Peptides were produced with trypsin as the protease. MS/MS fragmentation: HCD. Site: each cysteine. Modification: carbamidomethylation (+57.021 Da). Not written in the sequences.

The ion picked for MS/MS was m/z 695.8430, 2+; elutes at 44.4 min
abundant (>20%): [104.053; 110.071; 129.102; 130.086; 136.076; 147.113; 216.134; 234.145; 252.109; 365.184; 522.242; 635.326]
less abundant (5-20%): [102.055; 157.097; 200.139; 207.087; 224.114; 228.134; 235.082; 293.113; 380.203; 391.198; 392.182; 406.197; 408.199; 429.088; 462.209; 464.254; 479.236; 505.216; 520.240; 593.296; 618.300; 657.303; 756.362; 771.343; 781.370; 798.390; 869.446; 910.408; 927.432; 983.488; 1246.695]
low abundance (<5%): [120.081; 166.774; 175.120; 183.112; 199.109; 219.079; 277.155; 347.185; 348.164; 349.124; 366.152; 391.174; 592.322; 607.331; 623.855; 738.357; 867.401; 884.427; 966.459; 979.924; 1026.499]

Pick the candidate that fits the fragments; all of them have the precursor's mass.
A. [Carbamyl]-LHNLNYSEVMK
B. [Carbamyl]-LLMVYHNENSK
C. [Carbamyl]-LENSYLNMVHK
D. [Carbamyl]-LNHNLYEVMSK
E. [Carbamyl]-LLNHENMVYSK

[Carbamyl]-LNHNLYEVMSK, option D. Looking at matched b and y ions, we get 8 for A, 3 for B, 2 for C, 15 for D and 3 for E.

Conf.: high, 99%
Ion assignments: [(147.113, "y1"), (234.145, "y2"), (365.184, "y3"), (464.254, "y4"), (593.296, "y5"), (756.362, "y6"), (869.446, "y7"), (983.488, "y8"), (157.097, "b1"), (408.199, "b3"), (522.242, "b4"), (635.326, "b5"), (798.390, "b6"), (927.432, "b7"), (1026.499, "b8"), (130.086, "y1-NH3"), (216.134, "y2-H2O"), (966.459, "y8-NH3"), (391.174, "b3-NH3"), (505.216, "b4-NH3"), (618.300, "b5-NH3"), (781.370, "b6-NH3"), (910.408, "b7-NH3"), (129.102, "a1"), (380.203, "a3"), (607.331, "a5"), (200.139, "int NL-CO"), (219.079, "int MS"), (224.114, "int NH-CO"), (228.134, "int NL"), (252.109, "int NH"), (277.155, "int LY"), (293.113, "int YE"), (366.152, "int NHN"), (391.198, "int NLY"), (392.182, "int YEV"), (406.197, "int LYE"), (479.236, "int NHNL"), (520.240, "int NLYE"), (102.055, "Imm-E"), (104.053, "Imm-M"), (110.071, "Imm-H"), (136.076, "Imm-Y")]